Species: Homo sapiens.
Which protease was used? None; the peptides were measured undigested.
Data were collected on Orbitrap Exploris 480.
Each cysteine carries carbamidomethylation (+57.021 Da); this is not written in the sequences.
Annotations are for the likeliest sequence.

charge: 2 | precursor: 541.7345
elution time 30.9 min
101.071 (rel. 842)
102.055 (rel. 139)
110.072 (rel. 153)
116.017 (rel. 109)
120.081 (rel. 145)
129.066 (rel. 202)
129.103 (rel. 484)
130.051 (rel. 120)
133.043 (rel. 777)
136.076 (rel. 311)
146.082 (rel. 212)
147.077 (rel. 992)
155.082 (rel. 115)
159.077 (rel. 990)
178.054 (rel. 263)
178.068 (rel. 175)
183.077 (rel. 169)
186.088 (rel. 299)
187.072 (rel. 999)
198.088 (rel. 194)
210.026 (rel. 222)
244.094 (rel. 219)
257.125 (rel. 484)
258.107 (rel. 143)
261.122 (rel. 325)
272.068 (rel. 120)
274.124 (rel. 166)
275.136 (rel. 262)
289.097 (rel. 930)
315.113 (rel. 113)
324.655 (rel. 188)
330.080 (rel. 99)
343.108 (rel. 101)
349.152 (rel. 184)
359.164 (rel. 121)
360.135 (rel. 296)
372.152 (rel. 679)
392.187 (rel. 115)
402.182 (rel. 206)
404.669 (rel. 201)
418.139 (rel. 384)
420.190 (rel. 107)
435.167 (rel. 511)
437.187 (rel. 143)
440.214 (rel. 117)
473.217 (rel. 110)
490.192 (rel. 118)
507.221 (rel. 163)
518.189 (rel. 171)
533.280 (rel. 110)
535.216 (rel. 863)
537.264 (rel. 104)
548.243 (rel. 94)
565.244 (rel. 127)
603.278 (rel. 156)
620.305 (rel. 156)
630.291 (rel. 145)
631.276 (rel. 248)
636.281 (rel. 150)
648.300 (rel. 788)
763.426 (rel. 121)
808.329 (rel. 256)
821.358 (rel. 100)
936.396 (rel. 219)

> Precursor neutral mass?
Subtract 1.00728 from the m/z and multiply the result by 2: 1081.454 Da.

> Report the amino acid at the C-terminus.
Glycine, written G.

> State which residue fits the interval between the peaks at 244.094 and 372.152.
For a gap of 128.058, the match is glutamine (Q), with residue mass 128.059.

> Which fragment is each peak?
Q immonium 101.071 | y2-18 129.066 | C(cam) immonium 133.043 | Y immonium 136.076 | y2 147.077 | a2 159.077 | int. GQ 186.088 | b2 187.072 | b3 244.094 | y3-18 257.125 | y3-17 258.107 | int. LC 274.124 | y3 275.136 | int. CQ 289.097 | int. GQY 349.152 | int. CQA 360.135 | b4 372.152 | int. LCQ 402.182 | y4-17 418.139 | int. AGQY 420.190 | y4 435.167 | int. YLC 437.187 | int. LCQA 473.217 | a5 507.221 | b5-17 518.189 | b5 535.216 | int. QYLC 565.244 | a6 620.305 | b6-18 630.291 | b6-17 631.276 | b6 648.300 | b7 808.329 | b8 936.396

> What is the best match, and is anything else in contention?
DAGQYLCQAG
Certainty: 99%

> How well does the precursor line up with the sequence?
Theoretical m/z = 541.7322, thus error = +4.2 ppm.